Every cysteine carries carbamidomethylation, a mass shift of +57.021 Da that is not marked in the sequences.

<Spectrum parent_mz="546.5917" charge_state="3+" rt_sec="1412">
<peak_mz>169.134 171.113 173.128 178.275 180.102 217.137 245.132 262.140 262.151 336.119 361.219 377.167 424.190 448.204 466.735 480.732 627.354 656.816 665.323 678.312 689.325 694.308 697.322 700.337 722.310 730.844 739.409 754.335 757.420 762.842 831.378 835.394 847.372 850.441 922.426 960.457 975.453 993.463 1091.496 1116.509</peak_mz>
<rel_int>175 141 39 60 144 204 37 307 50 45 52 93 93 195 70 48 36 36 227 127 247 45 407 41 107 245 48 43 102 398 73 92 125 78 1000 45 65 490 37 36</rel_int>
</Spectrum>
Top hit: IM[+15.9949]SDRNNLMVADDK - 0.98
Elemental formula: C65H112N20O25S2; Calculated mass: 1636.7549 Da; Share of listed intensity explained: 34%; Cleavages seen: 8 of 13; Protein: DNA replication licensing factor MCM3 (MCM3, P24279); Position in protein: 954-967; Species: Saccharomyces cerevisiae; Stretches of unproven order: S3-N7, D13-K14
Peak labels: 262.140 is y2 | 377.167 is y3 | 424.190 is b7++ | 448.204 is y4 | 480.732 is b8++ | 678.312 is y6 | 689.325 is y12++ | 730.844 is y13-CH4SO++ | 754.335 is y13-NH3++ | 762.842 is y13++ | 847.372 is b7 | 960.457 is b8 | 1091.496 is b9

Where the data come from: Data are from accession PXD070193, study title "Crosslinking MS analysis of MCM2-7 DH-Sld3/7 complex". Species of origin: Saccharomyces cerevisiae. Recorded for this sample: run type: fraction series; material: purified MCM2-7 double hexamer-Sld3/Sld7 protein complex; treatment: BS3 crosslinking; dose: 5 mM BS3; extract: tryptic peptides, size exclusion enriched crosslinked peptides; fraction: SEC fraction 10. The digest was prepared with trypsin. Acquired on Orbitrap Fusion Lumos.